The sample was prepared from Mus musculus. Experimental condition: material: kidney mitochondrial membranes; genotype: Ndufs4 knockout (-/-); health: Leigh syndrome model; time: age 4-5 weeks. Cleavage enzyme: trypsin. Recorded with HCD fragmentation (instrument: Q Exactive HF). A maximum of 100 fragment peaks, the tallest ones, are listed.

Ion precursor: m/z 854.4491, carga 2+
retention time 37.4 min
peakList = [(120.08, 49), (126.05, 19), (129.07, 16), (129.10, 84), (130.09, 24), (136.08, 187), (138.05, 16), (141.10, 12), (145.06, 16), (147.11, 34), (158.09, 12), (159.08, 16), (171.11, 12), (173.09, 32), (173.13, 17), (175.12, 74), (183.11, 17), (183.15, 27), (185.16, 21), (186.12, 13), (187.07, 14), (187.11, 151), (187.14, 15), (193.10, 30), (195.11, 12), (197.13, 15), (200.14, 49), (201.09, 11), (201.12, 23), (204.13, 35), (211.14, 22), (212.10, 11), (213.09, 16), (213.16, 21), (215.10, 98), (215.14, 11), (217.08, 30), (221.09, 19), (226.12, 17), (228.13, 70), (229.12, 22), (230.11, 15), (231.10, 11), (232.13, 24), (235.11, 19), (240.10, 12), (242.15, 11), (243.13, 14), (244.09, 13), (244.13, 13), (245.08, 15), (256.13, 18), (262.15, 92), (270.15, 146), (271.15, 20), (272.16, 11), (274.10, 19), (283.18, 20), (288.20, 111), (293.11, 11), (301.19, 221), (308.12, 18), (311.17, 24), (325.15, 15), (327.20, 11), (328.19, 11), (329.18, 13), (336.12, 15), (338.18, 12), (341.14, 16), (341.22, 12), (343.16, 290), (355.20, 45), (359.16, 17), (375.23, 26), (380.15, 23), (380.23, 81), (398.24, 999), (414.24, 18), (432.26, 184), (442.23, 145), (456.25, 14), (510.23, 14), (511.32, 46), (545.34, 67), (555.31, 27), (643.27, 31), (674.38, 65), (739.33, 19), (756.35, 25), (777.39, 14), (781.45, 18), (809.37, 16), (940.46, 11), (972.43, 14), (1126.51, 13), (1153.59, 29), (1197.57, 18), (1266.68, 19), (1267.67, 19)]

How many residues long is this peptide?
The peptide is 16 residues long.

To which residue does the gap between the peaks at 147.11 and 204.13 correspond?
Taking the difference yields 57.02, in agreement with glycine (G), residue mass 57.02.

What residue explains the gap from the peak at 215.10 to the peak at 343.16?
The interval measures 128.06 and matches glutamine (Q), residue mass 128.06.

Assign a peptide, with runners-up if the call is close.
1. DVQVIDEQGNVLPPGK, 0.99

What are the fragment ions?
129.10  y1-H2O
130.09  y1-NH3
147.11  y1
183.15  internal LP-CO
185.16  internal VI-CO
186.12  y2-H2O
187.11  a2
195.11  internal PP
200.14  internal VQ-CO
201.12  internal ID-CO
204.13  y2
211.14  internal LP
213.16  internal VI
215.10  b2
217.08  internal DE-CO
228.13  internal VQ
229.12  internal ID
245.08  internal DE
283.18  y3-H2O
301.19  y3
325.15  b3-H2O
327.20  internal VQV
328.19  internal VID
341.22  internal QVI
343.16  b3
380.23  y4-H2O
398.24  y4
442.23  b4
456.25  internal QVID
511.32  y5
555.31  b5
781.45  y8
1153.59  y11
1197.57  b11

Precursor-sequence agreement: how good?
The m/z calculates to 854.4492, so the error is -0.2 ppm.

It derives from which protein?
Acyl-coenzyme A synthetase ACSM2, mitochondrial (Acsm2, Q8K0L3), residues 392 to 407.